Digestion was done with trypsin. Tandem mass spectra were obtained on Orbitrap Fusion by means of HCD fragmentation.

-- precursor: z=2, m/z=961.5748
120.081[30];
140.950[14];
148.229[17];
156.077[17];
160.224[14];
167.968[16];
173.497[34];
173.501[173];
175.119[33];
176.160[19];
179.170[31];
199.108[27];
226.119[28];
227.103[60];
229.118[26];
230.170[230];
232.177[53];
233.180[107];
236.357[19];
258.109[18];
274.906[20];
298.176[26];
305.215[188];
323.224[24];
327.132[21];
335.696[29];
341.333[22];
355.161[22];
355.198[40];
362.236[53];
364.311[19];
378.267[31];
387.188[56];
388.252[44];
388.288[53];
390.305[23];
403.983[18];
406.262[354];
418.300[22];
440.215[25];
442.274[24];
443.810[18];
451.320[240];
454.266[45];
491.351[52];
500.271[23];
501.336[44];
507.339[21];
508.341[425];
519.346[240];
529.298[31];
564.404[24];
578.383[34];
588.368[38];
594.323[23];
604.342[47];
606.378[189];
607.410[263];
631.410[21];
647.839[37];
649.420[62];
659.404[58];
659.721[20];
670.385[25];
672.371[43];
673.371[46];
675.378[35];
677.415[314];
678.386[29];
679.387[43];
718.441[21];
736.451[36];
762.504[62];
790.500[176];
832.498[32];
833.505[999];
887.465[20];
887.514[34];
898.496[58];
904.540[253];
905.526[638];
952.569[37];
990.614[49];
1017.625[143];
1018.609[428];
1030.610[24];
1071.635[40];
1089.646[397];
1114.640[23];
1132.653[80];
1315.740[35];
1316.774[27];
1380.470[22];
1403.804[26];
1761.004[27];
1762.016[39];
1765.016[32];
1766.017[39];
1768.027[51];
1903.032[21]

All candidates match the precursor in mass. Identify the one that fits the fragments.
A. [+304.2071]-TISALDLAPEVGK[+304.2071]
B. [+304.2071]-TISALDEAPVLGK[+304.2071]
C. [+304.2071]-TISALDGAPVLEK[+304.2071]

Choice A, [+304.2071]-TISALDLAPEVGK[+304.2071].

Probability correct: 0.99
Peak identities: 833.505 = y5, 905.526 = b6, 1018.609 = b7, 508.341 = y2, 1089.646 = b8, 406.262 = b1, 677.415 = b4, 607.410 = y3, 904.540 = y6, 451.320 = y1, 519.346 = b2, 606.378 = b3, 305.215 = cleaved tag, 790.500 = b5, 1017.625 = y7, 1132.653 = y8, 762.504 = a5, 649.420 = a4, 227.103 = int(PE), 659.404 = b4-H2O, 387.188 = int(SALD), 491.351 = a2, 990.614 = a7, 501.336 = b2-H2O, 1071.635 = b8-H2O, 588.368 = b3-H2O, 952.569 = p-H2O++, 736.451 = y4, 1315.740 = b10, 578.383 = a3, 887.514 = b6-H2O, 378.267 = a1, 1316.774 = y10, 199.108 = int(PE-CO), 1403.804 = y11, 229.118 = int(LD), 1114.640 = y8-H2O, 718.441 = y4-H2O